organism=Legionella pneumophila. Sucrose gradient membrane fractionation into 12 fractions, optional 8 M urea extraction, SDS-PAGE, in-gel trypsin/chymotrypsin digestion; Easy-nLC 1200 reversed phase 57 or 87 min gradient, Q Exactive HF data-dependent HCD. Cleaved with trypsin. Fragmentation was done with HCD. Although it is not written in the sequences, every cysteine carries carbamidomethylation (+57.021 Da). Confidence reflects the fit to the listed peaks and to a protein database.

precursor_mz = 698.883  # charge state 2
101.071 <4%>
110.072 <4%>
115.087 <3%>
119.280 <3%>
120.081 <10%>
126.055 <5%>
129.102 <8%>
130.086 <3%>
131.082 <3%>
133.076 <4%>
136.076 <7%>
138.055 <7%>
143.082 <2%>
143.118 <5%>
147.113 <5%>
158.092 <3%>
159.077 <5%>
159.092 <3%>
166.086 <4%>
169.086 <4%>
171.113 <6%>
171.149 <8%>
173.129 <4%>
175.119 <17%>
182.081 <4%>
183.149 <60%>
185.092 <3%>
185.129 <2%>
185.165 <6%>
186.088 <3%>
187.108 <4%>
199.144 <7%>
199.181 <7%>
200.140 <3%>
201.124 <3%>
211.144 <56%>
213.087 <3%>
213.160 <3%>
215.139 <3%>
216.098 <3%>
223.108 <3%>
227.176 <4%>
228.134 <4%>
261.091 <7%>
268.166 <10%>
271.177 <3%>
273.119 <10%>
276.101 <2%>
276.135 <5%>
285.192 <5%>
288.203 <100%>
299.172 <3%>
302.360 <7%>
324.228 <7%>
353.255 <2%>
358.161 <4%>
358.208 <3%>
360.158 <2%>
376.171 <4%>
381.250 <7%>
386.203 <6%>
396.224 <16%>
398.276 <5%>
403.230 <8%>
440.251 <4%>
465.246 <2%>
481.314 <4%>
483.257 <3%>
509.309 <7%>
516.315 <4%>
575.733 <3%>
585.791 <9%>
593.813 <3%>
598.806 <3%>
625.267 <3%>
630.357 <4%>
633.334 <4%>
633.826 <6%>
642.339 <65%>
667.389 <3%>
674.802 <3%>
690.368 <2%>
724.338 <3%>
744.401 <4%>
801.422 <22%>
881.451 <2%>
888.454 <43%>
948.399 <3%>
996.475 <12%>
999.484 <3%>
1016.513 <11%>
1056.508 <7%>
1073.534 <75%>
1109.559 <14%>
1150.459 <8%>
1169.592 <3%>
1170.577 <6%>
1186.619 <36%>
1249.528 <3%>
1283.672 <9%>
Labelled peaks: 101.07 [imm. Q] | 143.12 [int LG-CO] | 158.09 [y(1)-NH3] | 171.11 [int LG] | 175.12 [y(1)] | 183.15 [a(2)] | 186.09 [int GQ] | 200.14 [int NL-CO] | 211.14 [b(2)] | 216.10 [int QS] | 228.13 [int NL] | 268.17 [int PLG] | 271.18 [y(2)-NH3] | 273.12 [int GQS] | 288.20 [y(2)] | 299.17 [int LGQ] | 324.23 [b(3)] | 353.26 [a(4)] | 381.25 [b(4)] | 386.20 [y(3)-NH3] | 396.22 [int PLGQ] | 403.23 [y(3)] | 481.31 [a(5)] | 483.26 [int PLGQS] | 509.31 [b(5)] | 516.32 [y(4)] | 593.81 [y(11)²⁺] | 630.36 [y(5)] | 633.33 [y(12)-H2O²⁺] | 633.83 [y(12)-NH3²⁺] | 642.34 [y(12)²⁺] | 690.37 [prec-NH3²⁺] | 744.40 [y(6)] | 801.42 [y(7)] | 881.45 [b(9)] | 888.45 [y(8)] | 999.48 [y(9)-NH3] | 1016.51 [y(9)] | 1056.51 [y(10)-NH3] | 1073.53 [y(10)] | 1109.56 [b(11)] | 1169.59 [y(11)-NH3] | 1186.62 [y(11)] | 1283.67 [y(12)]
Best hit: IPLGQSGNNLDLR (tentative) or IPIGQSGNNLDLR (tentative)
Leucine and isoleucine cannot be told apart here.
Precursor neutral mass: 1395.751 Da